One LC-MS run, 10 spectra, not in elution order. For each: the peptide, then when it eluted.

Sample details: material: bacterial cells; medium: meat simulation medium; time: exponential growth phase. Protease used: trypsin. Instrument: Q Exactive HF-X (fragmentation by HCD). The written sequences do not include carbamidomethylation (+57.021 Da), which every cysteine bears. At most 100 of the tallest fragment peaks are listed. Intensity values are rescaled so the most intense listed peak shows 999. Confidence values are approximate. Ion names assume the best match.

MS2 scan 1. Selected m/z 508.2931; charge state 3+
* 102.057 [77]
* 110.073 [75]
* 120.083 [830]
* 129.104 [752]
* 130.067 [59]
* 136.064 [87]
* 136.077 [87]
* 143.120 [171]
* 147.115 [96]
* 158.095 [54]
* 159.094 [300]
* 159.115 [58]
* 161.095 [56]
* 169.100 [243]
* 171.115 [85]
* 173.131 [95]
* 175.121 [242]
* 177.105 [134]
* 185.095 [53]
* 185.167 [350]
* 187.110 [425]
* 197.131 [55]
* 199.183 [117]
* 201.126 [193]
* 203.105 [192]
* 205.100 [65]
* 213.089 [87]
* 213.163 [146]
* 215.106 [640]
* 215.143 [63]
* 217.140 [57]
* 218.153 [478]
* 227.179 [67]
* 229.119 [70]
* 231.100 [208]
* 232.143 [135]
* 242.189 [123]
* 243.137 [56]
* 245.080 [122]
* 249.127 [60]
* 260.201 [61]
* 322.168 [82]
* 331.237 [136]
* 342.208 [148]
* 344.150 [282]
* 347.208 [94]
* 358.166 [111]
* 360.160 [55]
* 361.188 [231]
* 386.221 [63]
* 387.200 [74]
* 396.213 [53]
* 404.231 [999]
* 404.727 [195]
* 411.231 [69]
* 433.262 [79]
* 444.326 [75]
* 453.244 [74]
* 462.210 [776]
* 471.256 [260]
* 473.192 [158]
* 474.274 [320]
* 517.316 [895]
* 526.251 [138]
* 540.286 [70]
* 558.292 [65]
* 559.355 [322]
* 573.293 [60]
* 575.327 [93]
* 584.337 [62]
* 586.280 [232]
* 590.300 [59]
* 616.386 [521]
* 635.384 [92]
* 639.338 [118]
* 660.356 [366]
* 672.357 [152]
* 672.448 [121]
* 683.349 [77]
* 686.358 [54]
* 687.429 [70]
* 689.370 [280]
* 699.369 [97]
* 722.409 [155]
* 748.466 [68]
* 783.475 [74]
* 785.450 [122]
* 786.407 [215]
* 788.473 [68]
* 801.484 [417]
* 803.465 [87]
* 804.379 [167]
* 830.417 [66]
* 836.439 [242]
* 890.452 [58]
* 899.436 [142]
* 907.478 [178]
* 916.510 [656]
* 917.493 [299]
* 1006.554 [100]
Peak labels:
404.23	y4
517.32	y5
120.08	Imm-F
616.39	y6
689.37	b6
836.44	b7
175.12	y1
907.48	b8
177.11	a2
1006.55	b9
347.21	y3
575.33	b5
102.06	Imm-E
387.20	y4-NH3
687.43	y7
205.10	b2
386.22	y4-H2O
890.45	b8-NH3
158.10	y1-NH3
First choice: GFLKENFAVIGTAR
Probability: 99%
Eluted at 49.6 min

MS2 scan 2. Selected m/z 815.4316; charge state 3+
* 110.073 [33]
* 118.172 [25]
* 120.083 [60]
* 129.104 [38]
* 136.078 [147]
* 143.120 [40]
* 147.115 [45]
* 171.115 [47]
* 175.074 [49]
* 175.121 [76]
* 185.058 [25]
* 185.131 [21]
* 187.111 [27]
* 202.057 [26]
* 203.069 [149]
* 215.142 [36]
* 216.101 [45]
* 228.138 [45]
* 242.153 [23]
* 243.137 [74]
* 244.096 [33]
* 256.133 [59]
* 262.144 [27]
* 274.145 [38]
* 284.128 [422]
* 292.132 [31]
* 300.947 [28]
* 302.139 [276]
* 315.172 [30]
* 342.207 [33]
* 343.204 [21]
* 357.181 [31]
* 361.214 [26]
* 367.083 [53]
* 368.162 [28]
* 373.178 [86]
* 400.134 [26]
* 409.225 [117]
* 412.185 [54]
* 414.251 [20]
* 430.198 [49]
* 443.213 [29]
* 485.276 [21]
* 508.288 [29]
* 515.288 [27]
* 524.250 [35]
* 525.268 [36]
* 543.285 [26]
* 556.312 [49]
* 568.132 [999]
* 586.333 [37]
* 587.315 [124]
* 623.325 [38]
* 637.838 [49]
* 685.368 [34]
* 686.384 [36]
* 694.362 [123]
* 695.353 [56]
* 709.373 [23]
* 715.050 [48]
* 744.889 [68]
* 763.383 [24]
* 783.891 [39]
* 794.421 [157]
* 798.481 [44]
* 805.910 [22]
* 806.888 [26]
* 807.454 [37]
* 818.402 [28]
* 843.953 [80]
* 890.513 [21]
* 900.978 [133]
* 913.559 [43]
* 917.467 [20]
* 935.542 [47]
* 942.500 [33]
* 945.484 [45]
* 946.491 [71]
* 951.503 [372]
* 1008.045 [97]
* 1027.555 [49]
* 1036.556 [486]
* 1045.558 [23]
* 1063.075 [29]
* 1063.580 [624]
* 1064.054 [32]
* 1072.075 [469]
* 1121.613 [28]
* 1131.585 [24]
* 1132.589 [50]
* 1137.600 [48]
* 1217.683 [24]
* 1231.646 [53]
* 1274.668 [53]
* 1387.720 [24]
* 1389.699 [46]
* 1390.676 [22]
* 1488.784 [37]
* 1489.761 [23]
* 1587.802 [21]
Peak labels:
1036.56	y19^2
1072.08	y20^2
284.13	b3-H2O
951.50	y17^2
302.14	b3
794.42	y14^2
203.07	b2
136.08	Imm-Y
900.98	y16^2
694.36	y6
409.23	y3
1008.05	y18^2
373.18	b4
843.95	y15^2
175.12	y1
744.89	y13^2
695.35	y12^2
412.19	b5-H2O
1274.67	y11
637.84	y11^2
1027.56	y19-H2O^2
175.07	a2
430.20	b5
1137.60	y10
715.05	y20^3
935.54	y8
171.12	internal VA
1389.70	y12
228.14	internal VAG
216.10	internal TN
143.12	internal VA-CO
623.33	y5
274.15	a3
807.45	y7
215.14	internal LT
525.27	b6-H2O
524.25	y4
942.50	y17-H2O^2
110.07	Imm-H
315.17	internal TNV
1063.08	y20-H2O^2
1121.61	y21^2
187.11	internal SV
515.29	a6
543.29	b6
185.06	b2-H2O
242.15	internal AGL
343.20	internal AGLT
185.13	internal LA
First choice: DSVAGLTNVVVDHSDKLAVDYAR
Probability: 99%
Eluted at 52.1 min

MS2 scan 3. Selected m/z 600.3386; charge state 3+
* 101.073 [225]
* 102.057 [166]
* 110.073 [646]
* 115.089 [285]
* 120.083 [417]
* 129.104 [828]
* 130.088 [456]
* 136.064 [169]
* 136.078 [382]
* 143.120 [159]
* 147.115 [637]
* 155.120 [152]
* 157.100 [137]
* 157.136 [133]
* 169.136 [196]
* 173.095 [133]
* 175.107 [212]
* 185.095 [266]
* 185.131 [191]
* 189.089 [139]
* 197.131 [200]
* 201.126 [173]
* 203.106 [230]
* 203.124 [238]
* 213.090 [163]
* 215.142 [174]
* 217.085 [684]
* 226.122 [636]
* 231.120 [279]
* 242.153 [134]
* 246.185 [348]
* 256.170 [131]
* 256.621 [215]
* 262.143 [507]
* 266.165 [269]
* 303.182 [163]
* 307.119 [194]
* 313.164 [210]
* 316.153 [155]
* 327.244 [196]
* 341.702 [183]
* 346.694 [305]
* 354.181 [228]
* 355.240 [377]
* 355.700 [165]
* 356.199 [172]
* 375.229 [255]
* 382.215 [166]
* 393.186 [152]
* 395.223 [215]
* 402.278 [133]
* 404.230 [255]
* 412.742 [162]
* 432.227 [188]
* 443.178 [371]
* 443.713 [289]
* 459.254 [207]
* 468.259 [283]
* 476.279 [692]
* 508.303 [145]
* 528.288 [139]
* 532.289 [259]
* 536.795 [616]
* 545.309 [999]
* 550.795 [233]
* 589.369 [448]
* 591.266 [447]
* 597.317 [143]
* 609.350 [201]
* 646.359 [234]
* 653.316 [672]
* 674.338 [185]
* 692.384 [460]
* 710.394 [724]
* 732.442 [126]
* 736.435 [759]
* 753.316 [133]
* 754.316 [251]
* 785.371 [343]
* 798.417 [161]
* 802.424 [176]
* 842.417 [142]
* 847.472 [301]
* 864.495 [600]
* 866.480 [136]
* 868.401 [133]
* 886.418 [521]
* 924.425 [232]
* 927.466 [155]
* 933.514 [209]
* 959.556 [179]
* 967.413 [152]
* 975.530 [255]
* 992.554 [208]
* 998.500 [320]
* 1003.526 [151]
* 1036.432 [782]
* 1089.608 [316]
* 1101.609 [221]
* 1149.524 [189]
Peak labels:
545.31	y9^2
129.10	y1-H2O
736.44	y6
710.39	b6
476.28	y4
110.07	Imm-H
147.12	y1
536.80	y9-NH3^2
864.50	y7
262.14	y2
692.38	b6-H2O
130.09	y1-NH3
589.37	y5
120.08	Imm-F
1089.61	y9
346.69	b6-H2O^2
847.47	y7-NH3
468.26	b8^2
266.17	b2
532.29	b9^2
975.53	y8-NH3
375.23	y3
404.23	b7^2
354.18	internal PQQ
101.07	Imm-Q
395.22	b7-H2O^2
992.55	y8
459.25	y4-NH3
609.35	b5
102.06	Imm-E
355.70	b6^2
First choice: HKLTETPQQFITLDK
Probability: 99%
Eluted at 43.5 min

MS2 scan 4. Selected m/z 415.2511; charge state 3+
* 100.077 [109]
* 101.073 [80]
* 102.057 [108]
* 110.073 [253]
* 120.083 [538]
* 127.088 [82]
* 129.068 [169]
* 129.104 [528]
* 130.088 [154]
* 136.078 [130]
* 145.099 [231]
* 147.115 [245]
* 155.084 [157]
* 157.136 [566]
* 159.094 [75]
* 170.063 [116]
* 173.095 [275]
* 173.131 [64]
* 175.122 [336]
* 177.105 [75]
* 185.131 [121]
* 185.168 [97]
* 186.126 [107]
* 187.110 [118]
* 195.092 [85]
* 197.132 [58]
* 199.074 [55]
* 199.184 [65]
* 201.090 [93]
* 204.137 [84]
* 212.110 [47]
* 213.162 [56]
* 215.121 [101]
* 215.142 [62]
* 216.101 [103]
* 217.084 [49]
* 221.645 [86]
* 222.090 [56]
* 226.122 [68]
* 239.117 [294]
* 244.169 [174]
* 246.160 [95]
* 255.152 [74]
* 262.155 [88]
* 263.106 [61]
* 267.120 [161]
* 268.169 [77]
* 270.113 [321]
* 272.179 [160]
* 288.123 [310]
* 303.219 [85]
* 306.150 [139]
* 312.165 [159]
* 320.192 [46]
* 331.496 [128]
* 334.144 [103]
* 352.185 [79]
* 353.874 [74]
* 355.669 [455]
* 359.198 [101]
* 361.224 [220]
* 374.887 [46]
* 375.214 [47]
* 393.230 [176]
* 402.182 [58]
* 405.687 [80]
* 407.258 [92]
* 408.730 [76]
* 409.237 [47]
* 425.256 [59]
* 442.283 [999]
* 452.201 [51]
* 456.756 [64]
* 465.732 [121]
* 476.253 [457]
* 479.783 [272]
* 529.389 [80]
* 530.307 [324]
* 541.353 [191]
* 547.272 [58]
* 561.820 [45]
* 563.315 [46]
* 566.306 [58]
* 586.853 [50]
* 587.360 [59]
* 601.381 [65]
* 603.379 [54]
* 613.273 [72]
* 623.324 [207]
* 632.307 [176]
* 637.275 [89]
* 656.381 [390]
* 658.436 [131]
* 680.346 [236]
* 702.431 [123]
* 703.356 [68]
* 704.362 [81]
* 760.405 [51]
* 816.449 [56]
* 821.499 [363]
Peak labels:
157.14	a2
821.50	y6
175.12	y1
530.31	y8^2
479.78	y7^2
110.07	Imm-H
658.44	y5
136.08	Imm-Y
185.13	b2
102.06	Imm-E
303.22	y2
529.39	y4
268.17	b3-H2O
353.87	y8^3
587.36	y9^2+i
586.85	y9^2
320.19	y7^3
First choice: AITHYEIIKR
Probability: 99%
Eluted at 32.4 min

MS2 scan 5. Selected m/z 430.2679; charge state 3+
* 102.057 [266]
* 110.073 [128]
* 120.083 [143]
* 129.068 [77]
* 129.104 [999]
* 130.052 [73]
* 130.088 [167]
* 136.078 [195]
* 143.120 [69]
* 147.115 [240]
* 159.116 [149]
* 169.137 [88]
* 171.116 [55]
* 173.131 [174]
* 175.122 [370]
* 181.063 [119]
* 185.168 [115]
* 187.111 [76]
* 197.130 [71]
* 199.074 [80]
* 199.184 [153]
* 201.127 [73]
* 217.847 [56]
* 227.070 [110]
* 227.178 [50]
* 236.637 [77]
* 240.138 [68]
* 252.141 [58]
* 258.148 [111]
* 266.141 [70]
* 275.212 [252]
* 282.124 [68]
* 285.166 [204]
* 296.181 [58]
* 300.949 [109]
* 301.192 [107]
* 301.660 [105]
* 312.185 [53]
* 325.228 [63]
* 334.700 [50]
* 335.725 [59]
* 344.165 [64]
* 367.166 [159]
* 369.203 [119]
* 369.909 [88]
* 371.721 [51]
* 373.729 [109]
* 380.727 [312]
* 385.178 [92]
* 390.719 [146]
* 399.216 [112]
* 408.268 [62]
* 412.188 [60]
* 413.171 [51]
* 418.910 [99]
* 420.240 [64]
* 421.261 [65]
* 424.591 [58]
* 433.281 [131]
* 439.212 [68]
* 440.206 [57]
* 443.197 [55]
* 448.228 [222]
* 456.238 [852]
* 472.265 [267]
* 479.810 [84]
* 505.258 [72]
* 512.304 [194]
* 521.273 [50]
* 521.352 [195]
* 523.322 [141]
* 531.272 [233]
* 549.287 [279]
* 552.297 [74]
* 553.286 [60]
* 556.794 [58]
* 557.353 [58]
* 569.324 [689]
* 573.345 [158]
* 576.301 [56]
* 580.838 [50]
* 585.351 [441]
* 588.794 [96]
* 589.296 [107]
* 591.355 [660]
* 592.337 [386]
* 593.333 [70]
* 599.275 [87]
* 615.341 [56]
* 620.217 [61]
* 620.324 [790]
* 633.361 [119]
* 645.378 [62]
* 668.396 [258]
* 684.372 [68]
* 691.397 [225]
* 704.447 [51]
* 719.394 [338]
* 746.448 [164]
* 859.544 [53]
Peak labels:
129.10	y1-H2O
591.36	y6
585.35	b5
472.27	b4
275.21	y2
147.12	y1
521.35	b5-CH4SO
130.09	y1-NH3
573.35	y6-H2O
433.28	y4
236.64	b4^2
420.24	b8-NH3^2
325.23	b3
408.27	b4-CH4SO
557.35	a5
424.59	p-NH3^3
296.18	y6^2
704.45	y7
First choice: KPVM(ox)LIGTGTKK
Probability: 99%
Eluted at 27.7 min

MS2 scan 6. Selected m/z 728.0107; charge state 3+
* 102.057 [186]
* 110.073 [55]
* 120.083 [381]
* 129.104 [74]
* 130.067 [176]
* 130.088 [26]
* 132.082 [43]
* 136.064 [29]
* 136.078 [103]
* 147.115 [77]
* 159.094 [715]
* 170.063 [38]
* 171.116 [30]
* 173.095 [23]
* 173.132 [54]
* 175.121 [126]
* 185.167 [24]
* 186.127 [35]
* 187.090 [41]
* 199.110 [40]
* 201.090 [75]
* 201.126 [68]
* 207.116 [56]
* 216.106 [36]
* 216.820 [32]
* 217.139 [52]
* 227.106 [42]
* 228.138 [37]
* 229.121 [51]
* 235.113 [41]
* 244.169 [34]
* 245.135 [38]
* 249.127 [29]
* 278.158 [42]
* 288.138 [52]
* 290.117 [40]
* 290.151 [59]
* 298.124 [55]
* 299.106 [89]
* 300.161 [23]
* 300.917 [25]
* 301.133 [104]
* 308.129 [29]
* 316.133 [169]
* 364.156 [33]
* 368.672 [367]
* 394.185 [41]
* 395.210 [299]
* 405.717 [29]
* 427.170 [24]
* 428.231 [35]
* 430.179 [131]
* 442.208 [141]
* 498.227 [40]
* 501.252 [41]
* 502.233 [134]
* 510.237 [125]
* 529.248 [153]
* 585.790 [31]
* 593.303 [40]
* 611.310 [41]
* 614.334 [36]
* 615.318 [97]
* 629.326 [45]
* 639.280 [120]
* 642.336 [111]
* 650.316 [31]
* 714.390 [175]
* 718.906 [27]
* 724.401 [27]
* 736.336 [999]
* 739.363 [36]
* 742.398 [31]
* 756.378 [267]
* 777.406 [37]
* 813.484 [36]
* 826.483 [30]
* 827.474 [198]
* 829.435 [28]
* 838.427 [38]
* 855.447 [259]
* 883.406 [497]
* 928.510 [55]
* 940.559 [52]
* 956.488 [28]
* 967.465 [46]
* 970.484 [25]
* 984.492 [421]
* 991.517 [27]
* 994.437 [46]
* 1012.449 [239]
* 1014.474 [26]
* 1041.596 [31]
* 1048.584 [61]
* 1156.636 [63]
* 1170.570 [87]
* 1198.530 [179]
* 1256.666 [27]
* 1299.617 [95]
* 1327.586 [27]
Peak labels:
736.34	y6
159.09	Imm-W
883.41	y7
984.49	b8
120.08	Imm-F
368.67	y6^2
395.21	y3
756.38	b6
855.45	b7
1012.45	y8
102.06	Imm-E
1198.53	y9
316.13	internal EW
529.25	b4
442.21	y7^2
430.18	b3
175.12	y1
510.24	y4
639.28	y5
642.34	b5
301.13	b2
136.08	Imm-Y
1299.62	b10
1170.57	b9
201.13	internal EV-CO
110.07	Imm-H
298.12	internal EW-H2O
288.14	internal EW-CO
229.12	internal EV
967.47	b8-NH3
994.44	y8-H2O
227.11	internal PE
501.25	a4
199.11	internal PE-CO
838.43	b7-NH3
228.14	internal LN
614.33	a5
428.23	b7^2
585.79	b9^2
650.32	b10^2
1327.59	y10
First choice: YHEVLNVEWEFPEDGYR
Probability: 99%
Eluted at 54.4 min

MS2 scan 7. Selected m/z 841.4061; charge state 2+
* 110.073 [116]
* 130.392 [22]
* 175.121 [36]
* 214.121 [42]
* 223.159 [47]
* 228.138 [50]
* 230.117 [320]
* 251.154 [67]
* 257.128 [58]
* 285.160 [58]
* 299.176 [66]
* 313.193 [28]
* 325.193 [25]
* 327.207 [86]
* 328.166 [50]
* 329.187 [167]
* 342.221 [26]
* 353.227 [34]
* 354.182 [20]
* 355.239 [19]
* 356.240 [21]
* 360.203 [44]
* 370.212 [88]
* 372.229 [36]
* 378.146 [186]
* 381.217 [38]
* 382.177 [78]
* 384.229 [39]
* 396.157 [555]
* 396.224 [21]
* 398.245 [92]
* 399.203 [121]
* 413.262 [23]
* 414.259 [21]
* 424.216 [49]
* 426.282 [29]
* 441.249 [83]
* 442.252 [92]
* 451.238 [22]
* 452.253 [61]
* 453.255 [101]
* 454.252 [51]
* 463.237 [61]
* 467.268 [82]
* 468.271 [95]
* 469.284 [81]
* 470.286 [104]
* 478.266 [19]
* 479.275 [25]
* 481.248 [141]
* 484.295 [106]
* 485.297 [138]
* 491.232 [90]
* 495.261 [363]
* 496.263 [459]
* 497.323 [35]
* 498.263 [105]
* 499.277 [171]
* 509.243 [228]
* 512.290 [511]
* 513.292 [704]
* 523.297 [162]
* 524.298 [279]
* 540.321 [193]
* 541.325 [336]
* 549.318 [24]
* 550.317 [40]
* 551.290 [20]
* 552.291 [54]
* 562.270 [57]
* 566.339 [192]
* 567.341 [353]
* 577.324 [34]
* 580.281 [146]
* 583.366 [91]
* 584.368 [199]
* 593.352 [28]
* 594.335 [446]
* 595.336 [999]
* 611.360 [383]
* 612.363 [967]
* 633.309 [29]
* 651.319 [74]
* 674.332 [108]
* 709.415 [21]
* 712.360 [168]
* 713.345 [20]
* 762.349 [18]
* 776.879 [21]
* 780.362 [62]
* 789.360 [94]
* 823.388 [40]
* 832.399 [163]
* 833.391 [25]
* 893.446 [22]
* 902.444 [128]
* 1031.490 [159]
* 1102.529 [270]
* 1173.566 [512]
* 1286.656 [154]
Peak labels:
396.16	b3
1173.57	y11
1102.53	y10
509.24	b4
378.15	b3-H2O
712.36	y13^2
832.40	p-H2O^2
1031.49	y9
1286.66	y12
580.28	b5
481.25	a4
902.44	y8
110.07	Imm-H
674.33	y6
789.36	y7
491.23	b4-H2O
651.32	b6
780.36	b7
562.27	b5-H2O
360.20	y3
175.12	y1
633.31	b6-H2O
451.24	internal EHIA
893.45	b8
776.88	y14^2
762.35	b7-H2O
First choice: EEHIAAEIDNAENAR
Probability: 99%
Eluted at 37.9 min

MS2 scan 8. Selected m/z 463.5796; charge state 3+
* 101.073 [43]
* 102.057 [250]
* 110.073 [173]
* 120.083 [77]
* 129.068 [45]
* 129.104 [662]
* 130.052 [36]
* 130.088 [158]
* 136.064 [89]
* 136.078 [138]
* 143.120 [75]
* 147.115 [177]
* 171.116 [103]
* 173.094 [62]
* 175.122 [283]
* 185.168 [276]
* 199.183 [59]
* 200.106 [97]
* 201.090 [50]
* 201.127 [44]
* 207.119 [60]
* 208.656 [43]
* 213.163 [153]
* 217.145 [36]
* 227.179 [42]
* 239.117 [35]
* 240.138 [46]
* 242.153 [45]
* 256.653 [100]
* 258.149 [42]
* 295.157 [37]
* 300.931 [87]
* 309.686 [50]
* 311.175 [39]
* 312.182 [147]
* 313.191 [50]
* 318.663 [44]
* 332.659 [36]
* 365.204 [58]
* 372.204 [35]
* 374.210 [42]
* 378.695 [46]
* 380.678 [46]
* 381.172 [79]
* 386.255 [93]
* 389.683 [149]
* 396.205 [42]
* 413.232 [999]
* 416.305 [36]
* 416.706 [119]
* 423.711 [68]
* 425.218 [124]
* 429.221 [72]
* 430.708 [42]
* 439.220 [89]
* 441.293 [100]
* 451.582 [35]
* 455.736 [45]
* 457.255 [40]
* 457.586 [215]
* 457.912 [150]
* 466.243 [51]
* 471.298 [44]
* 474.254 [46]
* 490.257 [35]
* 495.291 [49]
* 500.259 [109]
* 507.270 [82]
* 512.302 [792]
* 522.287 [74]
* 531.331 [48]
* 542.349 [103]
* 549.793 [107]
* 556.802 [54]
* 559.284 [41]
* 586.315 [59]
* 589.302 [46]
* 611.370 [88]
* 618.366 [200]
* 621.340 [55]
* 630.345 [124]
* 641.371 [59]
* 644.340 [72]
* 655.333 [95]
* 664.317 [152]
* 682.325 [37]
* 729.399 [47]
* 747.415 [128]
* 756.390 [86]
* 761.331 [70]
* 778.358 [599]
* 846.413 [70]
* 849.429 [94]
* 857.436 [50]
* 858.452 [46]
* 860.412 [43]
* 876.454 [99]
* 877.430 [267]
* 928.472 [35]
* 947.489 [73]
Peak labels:
413.23	y3
512.30	y4
778.36	b6
175.12	y1
877.43	b7
102.06	Imm-E
110.07	Imm-H
664.32	b5
389.68	b6^2
312.18	y2
136.08	Imm-Y
500.26	y8-H2O^2
256.65	y4^2
849.43	a7
439.22	b7^2
611.37	y5
381.17	b6-NH3^2
644.34	y10^2
761.33	b6-NH3
207.12	y3^2
313.19	internal NVV
380.68	b6-H2O^2
201.13	internal VT
430.71	b7-NH3^2
396.21	y3-NH3
295.16	y2-NH3
332.66	b5^2
372.20	b3
239.12	internal TH
First choice: TNRYENVVTHR
Probability: 99%
Another precursor seems to contribute: KAQIAEESDRLK [z=3] - y1 147.12, y3 416.31, y4 531.33, y5 618.37, b6 641.37, y6 747.42, y7 876.45, y8 947.49
Eluted at 26.9 min

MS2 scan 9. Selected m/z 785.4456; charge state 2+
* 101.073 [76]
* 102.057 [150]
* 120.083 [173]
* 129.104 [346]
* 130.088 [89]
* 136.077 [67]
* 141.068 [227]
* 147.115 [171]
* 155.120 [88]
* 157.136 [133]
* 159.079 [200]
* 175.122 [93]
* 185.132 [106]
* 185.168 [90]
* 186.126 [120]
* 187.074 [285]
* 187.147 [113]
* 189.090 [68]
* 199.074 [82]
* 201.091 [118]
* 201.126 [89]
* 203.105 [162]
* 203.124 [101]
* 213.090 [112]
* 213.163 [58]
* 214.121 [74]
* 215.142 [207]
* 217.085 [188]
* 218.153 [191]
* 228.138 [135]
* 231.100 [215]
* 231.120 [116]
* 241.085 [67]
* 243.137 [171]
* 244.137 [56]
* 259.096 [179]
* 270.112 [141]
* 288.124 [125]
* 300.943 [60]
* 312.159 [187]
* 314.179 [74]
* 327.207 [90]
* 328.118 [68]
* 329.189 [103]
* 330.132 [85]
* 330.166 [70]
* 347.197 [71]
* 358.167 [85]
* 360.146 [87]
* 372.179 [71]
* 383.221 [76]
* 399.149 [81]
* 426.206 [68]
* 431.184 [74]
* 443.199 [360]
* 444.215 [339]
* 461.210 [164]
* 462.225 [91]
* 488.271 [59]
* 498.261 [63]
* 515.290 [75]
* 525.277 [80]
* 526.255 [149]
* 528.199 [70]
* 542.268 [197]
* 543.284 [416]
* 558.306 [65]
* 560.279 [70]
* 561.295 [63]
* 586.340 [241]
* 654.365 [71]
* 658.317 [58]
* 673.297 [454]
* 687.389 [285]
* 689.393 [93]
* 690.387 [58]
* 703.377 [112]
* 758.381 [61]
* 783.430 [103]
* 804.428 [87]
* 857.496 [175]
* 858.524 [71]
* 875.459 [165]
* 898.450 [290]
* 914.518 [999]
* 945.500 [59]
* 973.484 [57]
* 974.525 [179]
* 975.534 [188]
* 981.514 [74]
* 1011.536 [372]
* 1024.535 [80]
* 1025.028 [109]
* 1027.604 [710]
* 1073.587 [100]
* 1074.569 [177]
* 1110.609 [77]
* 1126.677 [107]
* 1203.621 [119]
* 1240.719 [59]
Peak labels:
914.52	y9
1027.60	y10
543.28	b5
444.22	b4
687.39	y6
586.34	y5
217.09	b2
312.16	b3-H2O
857.50	y8
526.26	b5-NH3
228.14	internal GAV
1126.68	y11
329.19	internal TLN
175.12	y1
327.21	internal LNV
199.07	b2-H2O
525.28	b5-H2O
515.29	a5
189.09	a2
426.21	b4-H2O
1240.72	y12
First choice: DTLNVIGAVTPLNSR
Probability: 99%
Another precursor seems to contribute: ADTEEAIEEVSGKVEDTQEVVADKVDEAK [z=4] - y1 147.12, b2 187.07, y2 218.15, b3 288.12, y3 347.20, y4 462.23, y5 561.30, y6 689.39, y8 875.46, y9 974.53
Eluted at 55.0 min

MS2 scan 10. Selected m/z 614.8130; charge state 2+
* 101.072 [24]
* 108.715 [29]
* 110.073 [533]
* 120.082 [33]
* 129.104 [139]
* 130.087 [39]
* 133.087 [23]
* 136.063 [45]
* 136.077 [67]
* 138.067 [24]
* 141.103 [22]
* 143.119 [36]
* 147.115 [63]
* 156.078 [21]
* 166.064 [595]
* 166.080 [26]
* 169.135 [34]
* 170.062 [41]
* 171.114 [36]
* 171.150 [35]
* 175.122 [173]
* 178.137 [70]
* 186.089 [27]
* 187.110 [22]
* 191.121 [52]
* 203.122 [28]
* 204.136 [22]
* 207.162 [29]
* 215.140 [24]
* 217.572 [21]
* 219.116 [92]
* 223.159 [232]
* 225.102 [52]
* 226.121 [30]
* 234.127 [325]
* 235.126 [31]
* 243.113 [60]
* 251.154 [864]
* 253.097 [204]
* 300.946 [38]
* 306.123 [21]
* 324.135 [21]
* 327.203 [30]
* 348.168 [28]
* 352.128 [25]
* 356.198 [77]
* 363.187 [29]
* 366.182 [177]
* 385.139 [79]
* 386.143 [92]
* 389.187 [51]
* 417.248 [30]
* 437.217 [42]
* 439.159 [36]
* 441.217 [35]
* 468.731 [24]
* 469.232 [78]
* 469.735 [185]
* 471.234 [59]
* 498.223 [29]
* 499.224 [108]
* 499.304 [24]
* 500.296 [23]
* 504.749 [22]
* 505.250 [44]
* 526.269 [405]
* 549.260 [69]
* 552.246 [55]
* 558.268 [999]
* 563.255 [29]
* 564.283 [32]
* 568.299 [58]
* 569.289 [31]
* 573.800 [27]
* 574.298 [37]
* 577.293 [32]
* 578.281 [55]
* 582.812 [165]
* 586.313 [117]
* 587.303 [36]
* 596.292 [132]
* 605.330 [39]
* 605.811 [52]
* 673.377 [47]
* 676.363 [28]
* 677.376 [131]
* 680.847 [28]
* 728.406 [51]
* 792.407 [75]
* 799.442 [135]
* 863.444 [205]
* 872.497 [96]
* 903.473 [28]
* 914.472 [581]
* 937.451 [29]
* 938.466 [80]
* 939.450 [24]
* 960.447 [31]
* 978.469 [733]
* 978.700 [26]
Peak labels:
558.27	y9^2
251.15	b2
978.47	y8
914.47	y8-CH4SO
110.07	Imm-H
526.27	y9-CH4SO^2
223.16	a2
863.44	y7
253.10	internal HD
366.18	b3
175.12	y1
582.81	p-CH4SO^2
799.44	y7-CH4SO
677.38	y5
792.41	y6
549.26	y9-H2O^2
552.25	b5
225.10	internal HD-CO
605.81	p-H2O^2
728.41	y6-CH4SO
437.22	b4
564.28	y4
960.45	y8-H2O
417.25	y3
348.17	b3-H2O
324.14	internal HDA
First choice: IHDADLM(ox)LER
Probability: 99%
Eluted at 36.0 min